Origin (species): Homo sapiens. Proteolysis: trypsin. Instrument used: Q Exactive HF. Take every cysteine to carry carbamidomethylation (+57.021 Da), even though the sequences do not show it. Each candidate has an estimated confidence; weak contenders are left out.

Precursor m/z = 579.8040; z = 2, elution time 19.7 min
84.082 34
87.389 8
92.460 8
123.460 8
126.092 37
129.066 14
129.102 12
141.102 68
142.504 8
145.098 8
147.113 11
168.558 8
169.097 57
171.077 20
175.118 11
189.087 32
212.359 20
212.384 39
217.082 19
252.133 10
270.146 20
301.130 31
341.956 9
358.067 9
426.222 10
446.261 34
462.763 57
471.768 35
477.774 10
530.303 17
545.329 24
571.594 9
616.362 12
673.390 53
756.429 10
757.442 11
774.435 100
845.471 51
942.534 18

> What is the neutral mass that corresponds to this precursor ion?
1157.593 Da [(m/z − 1.00728) × 2].

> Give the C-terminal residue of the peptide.
Lysine (K)

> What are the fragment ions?
147.11: y1, 446.26: y3, 545.33: y4, 616.36: y5, 673.39: y6, 774.44: y7, 845.47: y8, 942.53: y9, 471.77: y9(2+), 217.08: b2, 129.10: y1-18, 756.43: y7-18, 462.76: y9-18(2+), 189.09: a2, 129.07: internal-GA, 141.10: internal-PA-28, 169.10: internal-PA, 252.13: internal-PAT-18, 270.15: internal-PAT, 84.08: imm. K-17, 126.09: imm. K(ac)-17

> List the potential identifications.
1. TDPATGAVK(ac)EK: very high

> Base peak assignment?
The identity of the m/z 774.435 peak is y7: the last 7 residues (TGAVKEK), charge 1+.

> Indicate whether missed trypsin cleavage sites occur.
No, none.

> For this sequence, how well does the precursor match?
Against the calculated m/z of 579.8037, the error is +0.5 ppm.